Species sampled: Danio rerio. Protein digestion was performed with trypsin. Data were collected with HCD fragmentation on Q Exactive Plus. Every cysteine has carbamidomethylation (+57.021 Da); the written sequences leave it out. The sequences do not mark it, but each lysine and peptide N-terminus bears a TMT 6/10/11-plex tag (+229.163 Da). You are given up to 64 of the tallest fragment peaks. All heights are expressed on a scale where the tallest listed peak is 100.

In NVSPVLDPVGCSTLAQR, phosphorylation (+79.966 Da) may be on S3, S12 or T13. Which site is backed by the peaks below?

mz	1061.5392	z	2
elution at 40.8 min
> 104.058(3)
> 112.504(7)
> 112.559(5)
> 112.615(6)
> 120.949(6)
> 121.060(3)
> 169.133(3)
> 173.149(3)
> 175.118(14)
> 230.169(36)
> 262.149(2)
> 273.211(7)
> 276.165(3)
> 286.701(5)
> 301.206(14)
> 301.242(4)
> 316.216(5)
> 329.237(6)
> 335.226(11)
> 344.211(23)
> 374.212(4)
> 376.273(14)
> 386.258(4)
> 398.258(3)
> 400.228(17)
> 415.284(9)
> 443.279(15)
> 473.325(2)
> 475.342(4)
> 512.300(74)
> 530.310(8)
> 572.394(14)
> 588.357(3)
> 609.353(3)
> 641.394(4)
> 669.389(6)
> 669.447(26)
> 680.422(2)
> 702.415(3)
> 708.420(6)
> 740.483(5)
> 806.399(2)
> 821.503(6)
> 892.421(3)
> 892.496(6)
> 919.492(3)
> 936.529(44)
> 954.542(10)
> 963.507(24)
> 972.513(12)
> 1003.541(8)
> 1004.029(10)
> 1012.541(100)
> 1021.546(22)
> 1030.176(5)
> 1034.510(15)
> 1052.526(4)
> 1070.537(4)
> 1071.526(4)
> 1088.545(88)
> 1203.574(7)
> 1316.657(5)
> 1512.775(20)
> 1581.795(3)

It is S3, and not S12, that fits b(7) at 1034.510, y(10) at 1088.545 and y(14) at 1512.775. The assignment to S3 agrees with b(7) at 1034.510, y(10) at 1088.545 and y(14) at 1512.775, while the assignment to T13 does not. Site = S3; peptide = NVS[+79.9663]PVLDPVGCSTLAQR.

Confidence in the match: high, 90%
Fragment annotation:
- y(1), 175.118
- tag ion, 230.169
- a(1), 316.216
- b(1), 344.211
- y(3), 374.212
- a(2), 415.284
- b(2), 443.279
- b(3)-H3PO4, 512.300
- b(4)-H3PO4, 609.353
- b(5)-H3PO4, 708.420
- b(5), 806.399
- b(6)-H3PO4, 821.503
- y(8), 892.421
- b(7)-H3PO4, 936.529
- prec-H3PO4(2+), 1012.541
- b(7), 1034.510
- prec-H2O(2+), 1052.526
- y(10)-H2O, 1070.537
- y(10)-NH3, 1071.526
- y(10), 1088.545
- y(11), 1203.574
- y(12), 1316.657
- y(14), 1512.775
- y(15)-H3PO4, 1581.795